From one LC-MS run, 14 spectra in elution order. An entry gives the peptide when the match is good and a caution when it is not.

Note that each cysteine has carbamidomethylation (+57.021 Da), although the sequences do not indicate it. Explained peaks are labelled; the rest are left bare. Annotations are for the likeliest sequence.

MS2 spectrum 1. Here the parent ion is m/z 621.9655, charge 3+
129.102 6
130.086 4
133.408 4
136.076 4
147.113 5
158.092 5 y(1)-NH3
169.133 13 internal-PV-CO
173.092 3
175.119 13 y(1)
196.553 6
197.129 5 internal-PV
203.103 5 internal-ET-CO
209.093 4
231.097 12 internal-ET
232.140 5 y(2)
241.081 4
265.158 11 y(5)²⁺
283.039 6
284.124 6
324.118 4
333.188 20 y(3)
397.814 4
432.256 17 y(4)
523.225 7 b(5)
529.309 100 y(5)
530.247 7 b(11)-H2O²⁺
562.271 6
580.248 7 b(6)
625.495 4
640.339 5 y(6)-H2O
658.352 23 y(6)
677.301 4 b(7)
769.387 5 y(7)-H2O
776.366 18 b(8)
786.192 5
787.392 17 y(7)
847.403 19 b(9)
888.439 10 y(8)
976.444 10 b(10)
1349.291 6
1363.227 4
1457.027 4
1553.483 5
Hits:
  VN[Deamidated]GNHGPVAETEEPVTGR (0.85)
  VNGN[Deamidated]HGPVAETEEPVTGR (0.10)
The doubt is over which residue is modified.

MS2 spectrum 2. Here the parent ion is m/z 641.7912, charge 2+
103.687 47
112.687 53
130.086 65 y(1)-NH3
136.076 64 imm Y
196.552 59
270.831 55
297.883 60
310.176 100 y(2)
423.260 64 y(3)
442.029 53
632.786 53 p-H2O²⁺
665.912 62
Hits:
  QADDSDEVIYK (0.50)

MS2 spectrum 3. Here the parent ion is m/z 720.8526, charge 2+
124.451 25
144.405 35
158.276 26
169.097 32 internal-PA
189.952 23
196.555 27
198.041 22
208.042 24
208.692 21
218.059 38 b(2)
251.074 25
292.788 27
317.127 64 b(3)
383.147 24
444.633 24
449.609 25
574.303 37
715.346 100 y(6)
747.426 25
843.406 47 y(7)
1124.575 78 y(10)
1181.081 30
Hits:
  CGVPAIQPNTNNR (0.90)
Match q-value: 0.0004

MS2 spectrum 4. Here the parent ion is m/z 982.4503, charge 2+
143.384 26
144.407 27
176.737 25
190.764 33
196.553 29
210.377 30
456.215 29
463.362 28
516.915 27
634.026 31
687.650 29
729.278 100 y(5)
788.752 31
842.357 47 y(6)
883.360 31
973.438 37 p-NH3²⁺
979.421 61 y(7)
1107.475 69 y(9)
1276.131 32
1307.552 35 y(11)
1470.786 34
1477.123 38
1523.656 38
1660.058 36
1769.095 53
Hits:
  QLAQNTAEGAHIYACCR selected as M+1 (0.90)
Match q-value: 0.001

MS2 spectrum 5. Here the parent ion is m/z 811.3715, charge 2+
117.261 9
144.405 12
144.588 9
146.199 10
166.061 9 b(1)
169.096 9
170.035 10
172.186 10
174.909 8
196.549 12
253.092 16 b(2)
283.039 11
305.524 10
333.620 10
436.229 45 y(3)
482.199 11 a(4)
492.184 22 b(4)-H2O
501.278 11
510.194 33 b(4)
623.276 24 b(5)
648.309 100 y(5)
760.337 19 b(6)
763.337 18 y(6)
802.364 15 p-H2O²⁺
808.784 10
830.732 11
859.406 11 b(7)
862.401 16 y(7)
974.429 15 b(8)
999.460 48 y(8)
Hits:
  [Formyl]-HSEQIHVDPDNFR (0.90)
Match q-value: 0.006

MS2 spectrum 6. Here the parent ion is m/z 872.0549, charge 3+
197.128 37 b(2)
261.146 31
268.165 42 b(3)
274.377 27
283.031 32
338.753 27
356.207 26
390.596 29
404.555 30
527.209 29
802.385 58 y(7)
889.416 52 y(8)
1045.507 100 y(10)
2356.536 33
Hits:
  PVAASM[Oxidation]CIGPEGDMHGVSPAECAVR (0.30)
  PVAASMCIGPEGDM[Oxidation]HGVSPAECAVR (0.25)
  PVAASMCIGP[Oxidation]EGDMHGVSPAECAVR (0.05)
The doubt is over which residue is modified.

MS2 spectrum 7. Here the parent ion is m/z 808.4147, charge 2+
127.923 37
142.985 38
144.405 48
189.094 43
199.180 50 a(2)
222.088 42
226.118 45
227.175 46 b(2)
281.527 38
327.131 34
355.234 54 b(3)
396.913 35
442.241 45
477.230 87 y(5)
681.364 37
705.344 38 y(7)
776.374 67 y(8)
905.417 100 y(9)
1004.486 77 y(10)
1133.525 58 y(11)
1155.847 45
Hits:
  LLQQEVEAIN[Deamidated]GSADK (0.98)
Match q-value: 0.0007

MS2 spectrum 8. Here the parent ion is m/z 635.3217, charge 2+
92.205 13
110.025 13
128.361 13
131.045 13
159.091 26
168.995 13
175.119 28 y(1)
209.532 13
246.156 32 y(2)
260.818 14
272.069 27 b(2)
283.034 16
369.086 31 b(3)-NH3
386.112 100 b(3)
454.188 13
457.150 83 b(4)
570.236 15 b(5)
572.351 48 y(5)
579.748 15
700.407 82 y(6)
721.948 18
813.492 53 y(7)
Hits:
  CQ[Ammonia-loss]NALQQVVAR (0.50)
  CQN[Ammonia-loss]ALQQVVAR (0.25)
The doubt is over which residue is modified.

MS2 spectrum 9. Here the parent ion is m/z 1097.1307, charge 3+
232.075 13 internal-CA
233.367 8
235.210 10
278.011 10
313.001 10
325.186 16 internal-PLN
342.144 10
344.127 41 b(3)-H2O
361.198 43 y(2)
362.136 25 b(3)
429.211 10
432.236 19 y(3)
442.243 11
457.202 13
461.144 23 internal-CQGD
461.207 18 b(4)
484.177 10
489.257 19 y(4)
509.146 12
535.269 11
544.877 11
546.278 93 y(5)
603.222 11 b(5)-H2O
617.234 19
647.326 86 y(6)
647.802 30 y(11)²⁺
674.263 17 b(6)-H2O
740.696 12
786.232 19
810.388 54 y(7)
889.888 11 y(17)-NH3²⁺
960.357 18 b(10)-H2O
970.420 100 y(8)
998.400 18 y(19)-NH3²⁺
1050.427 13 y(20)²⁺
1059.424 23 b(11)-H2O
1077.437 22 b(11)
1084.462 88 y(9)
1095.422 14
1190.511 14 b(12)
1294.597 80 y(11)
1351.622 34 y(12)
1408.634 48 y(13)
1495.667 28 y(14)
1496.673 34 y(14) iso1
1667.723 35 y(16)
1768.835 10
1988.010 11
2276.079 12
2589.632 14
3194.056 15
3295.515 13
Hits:
  ETMVCAGGDGVISGCQGDSGGPLNCYTGGAWR (0.75)

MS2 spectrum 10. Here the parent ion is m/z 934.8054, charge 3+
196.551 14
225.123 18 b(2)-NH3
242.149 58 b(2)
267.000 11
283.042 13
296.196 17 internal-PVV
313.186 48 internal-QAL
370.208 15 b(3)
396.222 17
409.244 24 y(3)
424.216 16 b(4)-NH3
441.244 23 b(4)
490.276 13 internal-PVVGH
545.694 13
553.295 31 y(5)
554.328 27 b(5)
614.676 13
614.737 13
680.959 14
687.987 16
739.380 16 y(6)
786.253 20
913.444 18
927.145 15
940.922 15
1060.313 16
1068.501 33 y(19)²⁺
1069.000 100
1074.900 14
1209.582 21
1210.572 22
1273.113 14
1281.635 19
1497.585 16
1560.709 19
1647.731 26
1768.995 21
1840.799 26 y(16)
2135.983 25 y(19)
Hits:
  LQQALLPVVGHSVCSSSNWWGSYVK (0.90)
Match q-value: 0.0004

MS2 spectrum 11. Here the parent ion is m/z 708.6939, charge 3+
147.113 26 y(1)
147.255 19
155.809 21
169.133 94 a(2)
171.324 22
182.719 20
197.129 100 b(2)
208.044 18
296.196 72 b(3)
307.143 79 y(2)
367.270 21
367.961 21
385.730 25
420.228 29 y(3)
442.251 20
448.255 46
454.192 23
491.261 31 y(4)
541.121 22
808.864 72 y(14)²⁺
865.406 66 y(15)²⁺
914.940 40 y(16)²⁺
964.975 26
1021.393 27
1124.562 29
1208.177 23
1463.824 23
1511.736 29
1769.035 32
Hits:
  VPVVLGSPDDVQEYLAICK and a sodium ion in place of a proton (+21.982 Da), position not fixed by the fragments (0.40)

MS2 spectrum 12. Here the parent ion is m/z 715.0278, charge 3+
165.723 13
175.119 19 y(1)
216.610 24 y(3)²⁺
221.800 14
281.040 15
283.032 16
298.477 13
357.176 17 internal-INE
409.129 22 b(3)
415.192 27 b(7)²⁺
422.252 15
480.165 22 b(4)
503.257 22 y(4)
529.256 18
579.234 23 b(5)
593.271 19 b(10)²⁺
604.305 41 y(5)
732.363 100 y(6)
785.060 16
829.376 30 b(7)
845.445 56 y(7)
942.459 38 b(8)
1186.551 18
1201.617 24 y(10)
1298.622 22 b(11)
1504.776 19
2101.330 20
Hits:
  CQ[Ammonia-loss]HAVHLINELIQTAQER (0.75)

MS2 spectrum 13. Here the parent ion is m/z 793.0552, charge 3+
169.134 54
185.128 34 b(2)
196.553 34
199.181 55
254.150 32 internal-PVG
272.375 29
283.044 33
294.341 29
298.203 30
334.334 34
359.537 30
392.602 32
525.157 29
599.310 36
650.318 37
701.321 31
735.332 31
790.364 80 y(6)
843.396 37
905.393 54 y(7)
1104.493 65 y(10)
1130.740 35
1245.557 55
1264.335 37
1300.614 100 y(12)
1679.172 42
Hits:
  LAMQEFMILPVGAAN[Deamidated]FHEAMR (0.90)
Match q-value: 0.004

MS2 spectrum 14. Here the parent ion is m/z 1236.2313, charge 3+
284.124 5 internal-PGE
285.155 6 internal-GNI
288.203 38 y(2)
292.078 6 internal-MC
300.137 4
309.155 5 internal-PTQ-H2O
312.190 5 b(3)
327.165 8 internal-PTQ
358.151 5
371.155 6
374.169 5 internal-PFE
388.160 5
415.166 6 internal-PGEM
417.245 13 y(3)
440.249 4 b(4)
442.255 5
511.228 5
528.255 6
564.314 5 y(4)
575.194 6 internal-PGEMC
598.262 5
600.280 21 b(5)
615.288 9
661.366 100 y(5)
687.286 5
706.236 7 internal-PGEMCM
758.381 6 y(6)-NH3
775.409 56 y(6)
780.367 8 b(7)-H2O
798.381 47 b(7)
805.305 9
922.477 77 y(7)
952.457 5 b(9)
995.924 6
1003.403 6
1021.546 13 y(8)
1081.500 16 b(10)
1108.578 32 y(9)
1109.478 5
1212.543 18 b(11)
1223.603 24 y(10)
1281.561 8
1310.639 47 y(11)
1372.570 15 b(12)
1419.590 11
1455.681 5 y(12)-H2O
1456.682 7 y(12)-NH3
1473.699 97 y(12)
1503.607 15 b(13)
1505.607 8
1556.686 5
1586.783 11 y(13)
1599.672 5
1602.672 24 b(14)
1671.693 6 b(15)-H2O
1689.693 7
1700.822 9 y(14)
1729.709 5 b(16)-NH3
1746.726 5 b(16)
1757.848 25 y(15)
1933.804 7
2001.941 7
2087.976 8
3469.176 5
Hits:
  LPTQCPTPGEMCMVSGW[Oxidation]GNIYSDSVFNPFELR selected as M+1 (0.65)
  LPTQCPTPGEMCM[Oxidation]VSGWGNIYSDSVFNPFELR selected as M+1 (0.25)
The doubt is over which residue is modified.

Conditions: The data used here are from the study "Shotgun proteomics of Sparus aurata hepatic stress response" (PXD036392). The biological material was derived from Sparus aurata. Conditions of this sample: material: liver; trial: net handling; time: 45 days. The protease used was trypsin. Analysis was carried out on Q Exactive.